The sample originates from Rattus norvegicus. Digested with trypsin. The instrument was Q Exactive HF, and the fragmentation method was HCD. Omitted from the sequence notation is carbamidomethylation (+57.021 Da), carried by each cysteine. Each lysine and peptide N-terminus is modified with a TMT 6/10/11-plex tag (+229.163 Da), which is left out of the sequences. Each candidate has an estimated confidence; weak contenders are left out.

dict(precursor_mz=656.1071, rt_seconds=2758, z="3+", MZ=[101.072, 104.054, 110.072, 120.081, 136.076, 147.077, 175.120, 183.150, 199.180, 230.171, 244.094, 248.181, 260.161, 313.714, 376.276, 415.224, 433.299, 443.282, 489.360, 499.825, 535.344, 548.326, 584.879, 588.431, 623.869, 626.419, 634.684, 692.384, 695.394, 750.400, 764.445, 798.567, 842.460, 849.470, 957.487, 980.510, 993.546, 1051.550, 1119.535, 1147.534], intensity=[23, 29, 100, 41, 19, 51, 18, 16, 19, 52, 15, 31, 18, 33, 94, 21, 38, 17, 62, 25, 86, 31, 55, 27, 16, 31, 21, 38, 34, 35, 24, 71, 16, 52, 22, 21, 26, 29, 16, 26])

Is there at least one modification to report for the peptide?
The answer is no.

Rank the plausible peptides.
1) KNPSIAVPIVLK (secure)

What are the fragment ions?
376.28 y1, 535.34 b6++, 798.57 y5, 489.36 y2, 584.88 b7++, 230.17 tag ion, 588.43 y3, 499.83 b5++, 443.28 b4++

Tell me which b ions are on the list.
b4, b5, b6 and b7.